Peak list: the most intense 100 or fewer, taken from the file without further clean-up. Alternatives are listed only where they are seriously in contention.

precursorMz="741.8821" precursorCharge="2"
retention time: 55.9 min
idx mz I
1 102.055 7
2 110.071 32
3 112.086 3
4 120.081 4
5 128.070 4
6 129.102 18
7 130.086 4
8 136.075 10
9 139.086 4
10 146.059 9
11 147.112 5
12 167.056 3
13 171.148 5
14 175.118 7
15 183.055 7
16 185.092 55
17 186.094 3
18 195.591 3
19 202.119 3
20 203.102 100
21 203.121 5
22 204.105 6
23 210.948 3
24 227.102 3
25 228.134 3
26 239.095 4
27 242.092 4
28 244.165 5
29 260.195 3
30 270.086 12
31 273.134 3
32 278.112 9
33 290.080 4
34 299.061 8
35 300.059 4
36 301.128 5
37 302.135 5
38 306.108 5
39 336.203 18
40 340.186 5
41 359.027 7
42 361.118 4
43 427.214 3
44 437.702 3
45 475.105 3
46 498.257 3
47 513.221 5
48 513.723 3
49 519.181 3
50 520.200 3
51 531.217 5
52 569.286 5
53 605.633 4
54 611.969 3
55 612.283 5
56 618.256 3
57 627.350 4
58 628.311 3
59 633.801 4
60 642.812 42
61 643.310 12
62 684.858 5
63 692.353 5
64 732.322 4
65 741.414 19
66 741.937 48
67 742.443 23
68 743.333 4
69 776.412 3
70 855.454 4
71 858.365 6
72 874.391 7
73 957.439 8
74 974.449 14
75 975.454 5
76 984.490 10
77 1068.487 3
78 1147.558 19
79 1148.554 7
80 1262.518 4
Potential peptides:
* VVHYEDITEHLK	high
Mods: none
Formula: C67H103N17O21
Calculated mass: 1481.7514 Da
Share of listed intensity explained: 30%
Cleavages seen: 8 of 11
From protein: NAD-dependent epimerase/dehydratase domain-containing protein (AXG93_402s1490, A0A176WF21)
Residues: 258-269
Peak assignments:
147.112,y1+
260.195,y2+
627.350,y5+
855.454,y7+
984.490,y8+
1147.558,y9+
642.812,y10++
692.353,y11++
336.203,b3+
628.311,b5+
612.283,b10++
129.102,y1-H2O+
130.086,y1-NH3+
633.801,y10-H2O++
1068.487,b9-H2O+
171.148,a2+
102.055,immonium E
110.071,immonium H
136.075,immonium Y
643.310,y10++ 13C
1148.554,y9+ 13C

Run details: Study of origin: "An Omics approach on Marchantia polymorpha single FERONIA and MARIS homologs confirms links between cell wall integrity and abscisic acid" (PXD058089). The sample was taken from Marchantia polymorpha. Conditions of this sample: run type: fraction series; material: thallus with rhizoids; pooled conditions: Tak-1, Tak-2, Mpfer-1, Mpmri-1; extract: strong cation exchange fractionation; fraction: SCX fraction 8. Protease for the digest: trypsin. Note that the data were acquired on Q Exactive Plus with HCD fragmentation.